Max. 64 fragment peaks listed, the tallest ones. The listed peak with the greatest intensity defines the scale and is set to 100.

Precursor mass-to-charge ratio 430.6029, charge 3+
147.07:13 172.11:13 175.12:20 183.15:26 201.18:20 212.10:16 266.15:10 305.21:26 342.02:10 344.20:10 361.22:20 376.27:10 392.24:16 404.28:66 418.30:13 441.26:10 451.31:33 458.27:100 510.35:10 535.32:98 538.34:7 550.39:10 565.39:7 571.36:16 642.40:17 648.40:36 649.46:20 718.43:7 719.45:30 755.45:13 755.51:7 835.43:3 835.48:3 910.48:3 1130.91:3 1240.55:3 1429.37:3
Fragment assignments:
| m/z | ion |
|---|---|
| 175.12 | y1 |
| 361.22 | y3 |
| 458.27 | y4 |
| 571.36 | y5 |
| 642.40 | y6 |
| 404.28 | b1 |
| 535.32 | b2 |
| 648.40 | b3 |
| 719.45 | b4 |
| 344.20 | y3-NH3 |
ID: [iTRAQ8plex]-VMLALPSVR - 99%
PTMs: an iTRAQ 8-plex tag on the N-terminus
Calculated monoisotopic mass: 1288.7844 Da
Mass error: +1.9 ppm
Protein: Protein phosphatase 1 regulatory subunit 7 (PPP1R7, Q15435)
Location: 343-351
Organism: Homo sapiens

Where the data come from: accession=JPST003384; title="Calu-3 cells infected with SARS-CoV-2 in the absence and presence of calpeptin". Taxon: Homo sapiens. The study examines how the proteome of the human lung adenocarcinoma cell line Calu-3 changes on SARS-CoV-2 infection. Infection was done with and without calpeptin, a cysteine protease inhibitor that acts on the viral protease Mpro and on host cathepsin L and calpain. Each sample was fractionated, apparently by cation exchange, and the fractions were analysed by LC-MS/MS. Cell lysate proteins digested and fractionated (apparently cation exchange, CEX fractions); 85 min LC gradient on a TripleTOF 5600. Conditions of this sample: strain: Calu-3; material: cells. Digestion was done with trypsin. Mass spectrometer used: TripleTOF 5600.